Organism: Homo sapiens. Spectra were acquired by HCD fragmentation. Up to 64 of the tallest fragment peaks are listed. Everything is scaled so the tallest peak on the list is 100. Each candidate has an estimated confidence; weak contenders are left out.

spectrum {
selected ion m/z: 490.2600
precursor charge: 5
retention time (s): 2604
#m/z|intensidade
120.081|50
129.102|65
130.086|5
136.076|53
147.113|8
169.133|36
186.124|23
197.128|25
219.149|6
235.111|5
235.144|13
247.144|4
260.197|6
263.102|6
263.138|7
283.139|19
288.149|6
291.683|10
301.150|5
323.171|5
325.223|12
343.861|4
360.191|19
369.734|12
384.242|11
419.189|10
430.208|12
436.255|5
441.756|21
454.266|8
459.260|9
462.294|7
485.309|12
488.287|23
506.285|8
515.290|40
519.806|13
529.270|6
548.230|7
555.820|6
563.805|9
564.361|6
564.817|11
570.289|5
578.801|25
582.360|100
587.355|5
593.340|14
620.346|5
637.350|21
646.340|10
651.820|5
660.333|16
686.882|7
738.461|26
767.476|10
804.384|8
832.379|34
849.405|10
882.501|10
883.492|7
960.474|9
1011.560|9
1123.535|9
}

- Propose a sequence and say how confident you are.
  RMMENGIKPVYVFDGKPPQLK, probability 90%

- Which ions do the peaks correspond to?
  147.113 y1, 260.197 y2, 485.309 y4, 582.360 y5, 291.683 y5++, 767.476 y7, 384.242 y7++, 882.501 y8, 441.756 y8++, 515.290 y9++, 343.861 y9+++, 288.149 b2, 419.189 b3, 548.230 b4, 832.379 b7, 960.474 b8, 529.270 b9++, 578.801 b10++, 660.333 b11++, 129.102 y1-H2O, 130.086 y1-NH3, 1011.560 y9-H2O, 506.285 y9-H2O++, 555.820 y10-H2O++, 637.350 y11-H2O++, 686.882 y12-H2O++, 570.289 b10-NH3++, 651.820 b11-NH3++, 804.384 a7, 169.133 internal-PV-CO, 186.124 internal-GK, 197.128 internal-PV, 219.149 internal-VF-CO, 235.144 internal-VY-CO, 247.144 internal-VF, 263.102 internal-FD, 263.138 internal-VY, 301.150 internal-DGK, 323.171 internal-PPQ, 325.223 internal-KPV, 360.191 internal-PVY, 436.255 internal-PPQL, 459.260 internal-PVYV, 488.287 internal-KPVY, 120.081 imm F, 136.076 imm Y

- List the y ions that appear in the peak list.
  y1, y2, y4, y5, y7, y8 and y9.

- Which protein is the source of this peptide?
  Flap endonuclease 1 (FEN1, P39748), residues 73 to 93.